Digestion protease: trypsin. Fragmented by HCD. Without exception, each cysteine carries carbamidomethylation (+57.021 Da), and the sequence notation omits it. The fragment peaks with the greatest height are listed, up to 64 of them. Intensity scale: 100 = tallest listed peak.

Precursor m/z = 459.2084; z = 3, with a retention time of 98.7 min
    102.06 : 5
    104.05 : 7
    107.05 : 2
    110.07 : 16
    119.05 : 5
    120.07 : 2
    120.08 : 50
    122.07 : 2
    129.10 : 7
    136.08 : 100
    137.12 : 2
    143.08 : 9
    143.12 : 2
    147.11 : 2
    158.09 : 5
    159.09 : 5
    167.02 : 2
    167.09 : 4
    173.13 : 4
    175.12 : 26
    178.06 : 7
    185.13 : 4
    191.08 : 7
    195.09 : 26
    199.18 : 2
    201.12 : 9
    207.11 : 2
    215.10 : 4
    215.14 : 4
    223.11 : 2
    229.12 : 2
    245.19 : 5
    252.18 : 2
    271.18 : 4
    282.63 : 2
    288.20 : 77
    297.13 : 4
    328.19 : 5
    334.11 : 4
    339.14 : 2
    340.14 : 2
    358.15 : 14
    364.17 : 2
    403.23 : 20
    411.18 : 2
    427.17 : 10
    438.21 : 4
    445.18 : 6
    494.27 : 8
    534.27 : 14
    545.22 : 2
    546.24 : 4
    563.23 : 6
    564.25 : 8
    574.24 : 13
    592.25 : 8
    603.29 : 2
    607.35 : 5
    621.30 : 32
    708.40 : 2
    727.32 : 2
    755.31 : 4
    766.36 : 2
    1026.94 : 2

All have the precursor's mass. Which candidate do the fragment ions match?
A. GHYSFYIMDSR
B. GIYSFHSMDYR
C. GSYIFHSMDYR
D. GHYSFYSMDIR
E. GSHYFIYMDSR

D fits best.

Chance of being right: 0.99
Fragment annotation: 104.05 is M immonium, 110.07 is H immonium, 120.08 is F immonium, 136.08 is Y immonium, 158.09 is y_1-NH3, 167.09 is a_2, 175.12 is y_1, 195.09 is b_2, 201.12 is internal DI-CO, 229.12 is internal DI, 271.18 is y_2-NH3, 288.20 is y_2, 334.11 is internal SMD, 340.14 is b_3-H2O, 358.15 is b_3, 403.23 is y_3, 427.17 is b_4-H2O, 445.18 is b_4, 534.27 is y_4, 564.25 is a_5, 574.24 is b_5-H2O, 592.25 is b_5, 603.29 is y_5-H2O, 621.30 is y_5, 727.32 is a_6, 755.31 is b_6